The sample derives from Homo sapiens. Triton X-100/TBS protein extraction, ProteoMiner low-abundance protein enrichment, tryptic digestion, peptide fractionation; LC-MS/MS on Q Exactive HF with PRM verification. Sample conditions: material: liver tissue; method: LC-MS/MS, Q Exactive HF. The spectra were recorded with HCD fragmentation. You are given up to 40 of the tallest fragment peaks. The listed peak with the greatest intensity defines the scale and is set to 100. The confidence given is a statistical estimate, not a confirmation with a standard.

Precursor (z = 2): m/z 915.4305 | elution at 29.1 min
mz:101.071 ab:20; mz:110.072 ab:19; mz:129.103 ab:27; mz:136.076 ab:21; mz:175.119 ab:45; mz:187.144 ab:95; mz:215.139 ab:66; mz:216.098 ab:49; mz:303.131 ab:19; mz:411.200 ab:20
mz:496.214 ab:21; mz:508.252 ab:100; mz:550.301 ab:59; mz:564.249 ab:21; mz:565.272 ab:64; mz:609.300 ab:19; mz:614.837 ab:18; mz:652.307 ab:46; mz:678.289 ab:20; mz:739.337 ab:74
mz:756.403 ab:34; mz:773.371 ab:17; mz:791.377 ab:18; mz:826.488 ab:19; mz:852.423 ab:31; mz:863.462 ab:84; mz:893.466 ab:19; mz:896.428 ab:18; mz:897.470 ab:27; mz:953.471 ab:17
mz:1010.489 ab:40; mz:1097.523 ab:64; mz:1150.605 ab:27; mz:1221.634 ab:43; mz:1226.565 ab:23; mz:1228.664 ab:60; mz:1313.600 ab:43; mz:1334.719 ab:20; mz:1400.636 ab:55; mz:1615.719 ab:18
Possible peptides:
  TLSQSSESGTLSSGPPGHT [near certain, 99%]
Mods: none
Elemental formula: C74H120N22O32
Explained intensity: 57%
Protein: Protein NDRG2 (NDRG2, Q9UN36)
Residues: 348-366
Stretches of unproven order: T1-L2, S3-Q4, P16-T19
Ion assignments: 411.200 = y4+, 508.252 = y5+, 565.272 = y6+, 652.307 = y7+, 739.337 = y8+, 852.423 = y9+, 953.471 = y10+, 1010.489 = y11+, 1097.523 = y12+, 1226.565 = y13+, 1313.600 = y14+, 1400.636 = y15+, 1615.719 = y17+, 215.139 = b2+, 187.144 = a2+, 216.098 = internal SQ, 303.131 = internal SQS, 101.071 = imm(Q), 110.072 = imm(H)